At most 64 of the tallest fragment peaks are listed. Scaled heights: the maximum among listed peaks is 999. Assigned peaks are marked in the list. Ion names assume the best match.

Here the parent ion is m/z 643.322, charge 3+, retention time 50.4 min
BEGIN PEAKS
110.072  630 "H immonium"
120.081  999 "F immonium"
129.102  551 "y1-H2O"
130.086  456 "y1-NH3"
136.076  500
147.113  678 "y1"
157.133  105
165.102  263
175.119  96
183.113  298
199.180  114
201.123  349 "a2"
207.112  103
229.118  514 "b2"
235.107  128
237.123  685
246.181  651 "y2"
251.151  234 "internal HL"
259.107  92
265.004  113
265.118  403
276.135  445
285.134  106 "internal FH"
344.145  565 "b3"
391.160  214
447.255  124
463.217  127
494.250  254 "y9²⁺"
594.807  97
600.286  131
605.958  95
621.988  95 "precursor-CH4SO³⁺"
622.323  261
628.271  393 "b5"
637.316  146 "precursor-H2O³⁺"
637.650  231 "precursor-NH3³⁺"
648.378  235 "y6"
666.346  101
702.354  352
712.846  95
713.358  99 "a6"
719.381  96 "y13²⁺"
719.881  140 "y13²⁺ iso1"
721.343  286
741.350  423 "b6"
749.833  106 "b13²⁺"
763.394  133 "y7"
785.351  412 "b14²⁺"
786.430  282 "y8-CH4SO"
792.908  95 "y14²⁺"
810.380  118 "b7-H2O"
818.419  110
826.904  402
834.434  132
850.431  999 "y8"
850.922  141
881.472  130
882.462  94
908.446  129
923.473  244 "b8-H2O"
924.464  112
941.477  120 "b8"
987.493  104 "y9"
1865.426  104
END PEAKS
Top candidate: LDDFHLSIHSDM(ox)AAIVK - 0.99
Mods: oxidation on M12
Calculated monoisotopic mass: 1926.9509 Da
Bonds covered: 13 of 16
Neutral mass: 1926.944 Da

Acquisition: The analysed material came from Homo sapiens. The protease used was trypsin. The spectra were recorded with HCD fragmentation.